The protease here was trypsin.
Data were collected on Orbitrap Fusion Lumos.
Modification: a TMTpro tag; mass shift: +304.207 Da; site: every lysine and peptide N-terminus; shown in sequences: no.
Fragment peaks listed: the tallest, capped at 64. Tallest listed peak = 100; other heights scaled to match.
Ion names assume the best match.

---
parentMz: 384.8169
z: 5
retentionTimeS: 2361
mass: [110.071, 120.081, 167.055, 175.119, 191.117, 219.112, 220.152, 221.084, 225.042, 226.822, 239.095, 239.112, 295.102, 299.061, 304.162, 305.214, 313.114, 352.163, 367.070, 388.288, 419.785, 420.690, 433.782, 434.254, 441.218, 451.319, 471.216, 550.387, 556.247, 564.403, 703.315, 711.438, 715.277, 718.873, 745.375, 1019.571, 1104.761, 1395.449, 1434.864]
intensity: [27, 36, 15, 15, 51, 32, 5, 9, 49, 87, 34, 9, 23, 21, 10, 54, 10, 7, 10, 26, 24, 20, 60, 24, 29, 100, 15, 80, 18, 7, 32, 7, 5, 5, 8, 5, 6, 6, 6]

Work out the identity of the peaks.
175.119 (y1), 304.162 (y2), 441.218 (y3), 556.247 (y4), 703.315 (y5), 352.163 (y5²⁺), 420.690 (y6²⁺), 471.216 (y7²⁺), 434.254 (b1), 433.782 (b2²⁺), 110.071 (immonium H), 120.081 (immonium F), 305.214 (tag ion)

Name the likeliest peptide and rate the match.
EKITHFDHER (99%)

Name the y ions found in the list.
y1, y2, y3, y4, y5, y6 and y7.

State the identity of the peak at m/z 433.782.
The identity of the m/z 433.782 peak is b2²⁺: the first 2 residues (EK), charge 2+.